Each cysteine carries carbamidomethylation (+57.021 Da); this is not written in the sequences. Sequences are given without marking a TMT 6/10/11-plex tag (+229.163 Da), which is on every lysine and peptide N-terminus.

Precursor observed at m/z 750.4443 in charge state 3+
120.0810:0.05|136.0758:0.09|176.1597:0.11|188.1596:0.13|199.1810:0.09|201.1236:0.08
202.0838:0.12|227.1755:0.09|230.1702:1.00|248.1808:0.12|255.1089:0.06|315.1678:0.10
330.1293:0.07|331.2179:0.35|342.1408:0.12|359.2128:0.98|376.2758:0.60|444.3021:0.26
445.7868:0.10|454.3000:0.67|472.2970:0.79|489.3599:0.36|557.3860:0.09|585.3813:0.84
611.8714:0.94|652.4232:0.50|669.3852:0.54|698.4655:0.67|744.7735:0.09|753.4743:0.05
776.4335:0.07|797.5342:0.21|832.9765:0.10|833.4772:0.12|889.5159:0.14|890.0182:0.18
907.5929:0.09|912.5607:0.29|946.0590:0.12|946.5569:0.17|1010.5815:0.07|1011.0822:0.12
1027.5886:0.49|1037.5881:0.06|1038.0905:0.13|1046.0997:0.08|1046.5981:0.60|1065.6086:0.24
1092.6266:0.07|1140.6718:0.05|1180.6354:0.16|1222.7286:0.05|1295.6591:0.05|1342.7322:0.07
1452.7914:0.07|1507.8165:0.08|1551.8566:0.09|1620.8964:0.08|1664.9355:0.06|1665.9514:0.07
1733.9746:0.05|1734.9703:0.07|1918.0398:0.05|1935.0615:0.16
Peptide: EIILVDDLSDRVYLK
Estimated confidence: very high
Formula: C97[13C]8H175N21[15N]2O30
Cleavages seen: 12 of 14
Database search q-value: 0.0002
Neutral mass: 2248.311 Da
Marked peaks: intact tag 230.1702, b1 359.2128, y8++ 611.8714, b3 585.3813, b2 472.2970, y5++ 454.3000, b4 698.4655, y1 376.2758, y9++ 669.3852, y3 652.4232, b7 1027.5886, y2 489.3599, a1 331.2179, b6 912.5607, a2 444.3021, b5 797.5342, y13++ M+1 890.0182, y14++ M+1 946.5569, y13++ 889.5159, y12++ M+1 833.4772, y14++ 946.0590, y12++ 832.9765, y5-NH3++ 445.7868, prec-NH3+++ 744.7735, int II 227.1755, y5 907.5929, a3 557.3860, imm. Y 136.0758, int II-CO 199.1810, y11 1551.8566, int LS 201.1236, y12 M+1 1665.9514, b10 1342.7322, y10 1452.7914, y11++ 776.4335, y7-NH3 1092.6266, int VDD 330.1293, y12 1664.9355, b8 1140.6718, y8 1222.7286

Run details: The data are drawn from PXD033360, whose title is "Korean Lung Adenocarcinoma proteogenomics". Taxon: Homo sapiens. Sample details: material: lung tissue; clinical group: never-smoker lung adenocarcinoma without EGFR or ALK alteration; extract: tryptic peptides, high-pH reversed-phase fraction, global proteome; fraction: 17. Proteolytic enzyme: trypsin. Instrument and fragmentation method: Q Exactive, HCD.